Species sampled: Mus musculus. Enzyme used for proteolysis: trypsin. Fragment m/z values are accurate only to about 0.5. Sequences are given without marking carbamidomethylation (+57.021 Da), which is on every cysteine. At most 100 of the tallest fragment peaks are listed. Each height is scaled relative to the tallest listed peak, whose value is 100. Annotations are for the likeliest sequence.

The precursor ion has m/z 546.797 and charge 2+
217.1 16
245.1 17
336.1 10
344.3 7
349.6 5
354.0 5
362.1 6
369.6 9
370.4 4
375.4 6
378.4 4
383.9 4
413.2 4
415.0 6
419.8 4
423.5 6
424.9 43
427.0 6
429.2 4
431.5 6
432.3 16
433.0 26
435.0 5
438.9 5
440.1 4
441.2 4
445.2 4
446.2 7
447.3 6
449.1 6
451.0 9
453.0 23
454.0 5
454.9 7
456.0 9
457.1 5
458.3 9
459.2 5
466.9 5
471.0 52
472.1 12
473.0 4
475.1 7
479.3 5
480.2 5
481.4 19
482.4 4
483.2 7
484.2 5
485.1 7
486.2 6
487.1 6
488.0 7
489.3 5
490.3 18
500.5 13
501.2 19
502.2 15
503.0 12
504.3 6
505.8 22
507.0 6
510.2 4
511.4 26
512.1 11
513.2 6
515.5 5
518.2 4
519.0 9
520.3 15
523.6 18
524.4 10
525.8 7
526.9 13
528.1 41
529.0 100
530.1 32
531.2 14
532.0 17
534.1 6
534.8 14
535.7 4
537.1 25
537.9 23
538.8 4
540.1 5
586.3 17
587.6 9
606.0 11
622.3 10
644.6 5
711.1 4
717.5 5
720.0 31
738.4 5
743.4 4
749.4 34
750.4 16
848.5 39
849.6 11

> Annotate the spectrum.
mz,ion
471.0,y4
586.3,y5 +D
749.4,y6 +Y
848.5,y7 +V
424.9,y7++
481.4,y8++ +L
245.1,b2 +ML
344.3,b3 +V
622.3,b5 +YD
489.3,b4-H2O
217.1,a2
537.9,precursor-H2O++
472.1,y4 isotope
750.4,y6 isotope
849.6,y7 isotope

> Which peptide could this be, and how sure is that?
1) MLVYDPAKR	0.95